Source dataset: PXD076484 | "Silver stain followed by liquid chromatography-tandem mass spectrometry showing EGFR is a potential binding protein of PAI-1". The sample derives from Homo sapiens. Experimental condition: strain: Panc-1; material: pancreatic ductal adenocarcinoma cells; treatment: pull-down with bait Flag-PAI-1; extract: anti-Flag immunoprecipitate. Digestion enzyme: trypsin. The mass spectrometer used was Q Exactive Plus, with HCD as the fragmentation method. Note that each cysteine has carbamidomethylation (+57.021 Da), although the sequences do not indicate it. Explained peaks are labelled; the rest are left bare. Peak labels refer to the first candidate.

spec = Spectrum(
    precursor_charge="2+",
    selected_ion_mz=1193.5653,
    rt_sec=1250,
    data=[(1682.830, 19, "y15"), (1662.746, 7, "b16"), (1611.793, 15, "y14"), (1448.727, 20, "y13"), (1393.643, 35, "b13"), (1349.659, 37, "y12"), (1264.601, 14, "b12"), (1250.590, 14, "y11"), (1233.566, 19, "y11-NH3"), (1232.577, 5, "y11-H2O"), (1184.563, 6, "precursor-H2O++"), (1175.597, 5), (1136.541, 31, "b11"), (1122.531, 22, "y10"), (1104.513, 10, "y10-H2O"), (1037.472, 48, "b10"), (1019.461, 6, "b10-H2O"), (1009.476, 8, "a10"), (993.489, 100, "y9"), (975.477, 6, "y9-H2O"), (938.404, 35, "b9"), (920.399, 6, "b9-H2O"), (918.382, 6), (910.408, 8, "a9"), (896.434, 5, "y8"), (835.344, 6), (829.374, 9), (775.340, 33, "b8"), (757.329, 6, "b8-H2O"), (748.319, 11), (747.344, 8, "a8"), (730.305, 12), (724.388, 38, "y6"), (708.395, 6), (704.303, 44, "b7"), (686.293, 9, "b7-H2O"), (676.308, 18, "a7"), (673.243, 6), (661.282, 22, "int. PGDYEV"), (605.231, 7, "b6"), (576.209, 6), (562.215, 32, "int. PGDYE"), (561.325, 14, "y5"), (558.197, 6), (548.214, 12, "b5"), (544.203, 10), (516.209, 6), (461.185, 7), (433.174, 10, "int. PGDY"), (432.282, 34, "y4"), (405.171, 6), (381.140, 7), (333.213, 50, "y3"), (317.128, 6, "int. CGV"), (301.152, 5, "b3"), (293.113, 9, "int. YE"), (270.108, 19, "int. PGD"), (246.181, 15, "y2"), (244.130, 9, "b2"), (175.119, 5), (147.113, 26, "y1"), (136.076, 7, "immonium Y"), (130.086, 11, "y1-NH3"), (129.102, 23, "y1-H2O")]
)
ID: KDGSCGVAYVVQEPGDYEVSVK
Confidence: 99%
Modified residues: only the fixed ones; Explained intensity: 89%; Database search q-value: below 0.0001; Source protein: Filamin-A (FLNA, P21333); Location: 2289-2310; Precursor neutral mass: 2385.116 Da